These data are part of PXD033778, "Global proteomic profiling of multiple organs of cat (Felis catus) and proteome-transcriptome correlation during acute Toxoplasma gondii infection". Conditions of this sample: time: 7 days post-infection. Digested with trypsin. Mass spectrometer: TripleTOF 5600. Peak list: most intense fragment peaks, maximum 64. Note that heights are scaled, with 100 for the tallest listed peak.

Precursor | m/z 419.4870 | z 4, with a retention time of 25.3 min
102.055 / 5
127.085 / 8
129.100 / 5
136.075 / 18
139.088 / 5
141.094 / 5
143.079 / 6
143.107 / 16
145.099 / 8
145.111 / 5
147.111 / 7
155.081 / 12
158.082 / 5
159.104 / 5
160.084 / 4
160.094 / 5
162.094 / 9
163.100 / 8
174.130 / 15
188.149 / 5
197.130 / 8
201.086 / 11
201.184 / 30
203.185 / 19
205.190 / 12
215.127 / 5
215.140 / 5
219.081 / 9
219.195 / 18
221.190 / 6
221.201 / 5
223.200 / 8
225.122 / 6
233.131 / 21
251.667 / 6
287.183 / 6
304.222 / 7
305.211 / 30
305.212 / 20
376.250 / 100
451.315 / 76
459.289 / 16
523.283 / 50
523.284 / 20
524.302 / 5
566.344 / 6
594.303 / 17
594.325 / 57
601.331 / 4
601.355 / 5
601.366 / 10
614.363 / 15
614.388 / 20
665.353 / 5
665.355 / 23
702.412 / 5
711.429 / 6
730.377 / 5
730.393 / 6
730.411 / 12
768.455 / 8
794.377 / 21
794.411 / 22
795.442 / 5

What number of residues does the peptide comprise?
The peptide is 10 residues long.

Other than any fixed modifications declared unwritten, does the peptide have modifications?
Yes: an iTRAQ 8-plex tag on the N-terminus, oxidation on M2 and an iTRAQ 8-plex tag on K10.

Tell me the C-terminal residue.
It is lysine (K).

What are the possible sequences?
[+304.2054]-AM[+15.9949]AAELGPYK[+304.2054], 0.99

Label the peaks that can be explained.
E immonium 102.055, Y immonium 136.075, cleaved tag 305.212, b1 376.250, y1 451.315, b2-CH4SO 459.289, b2 523.284, b3 594.325, y2 614.388, b4 665.355, y3 711.429, y4 768.455, b5 794.411

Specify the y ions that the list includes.
y1, y2, y3 and y4.

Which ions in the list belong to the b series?
b1, b2, b3, b4 and b5.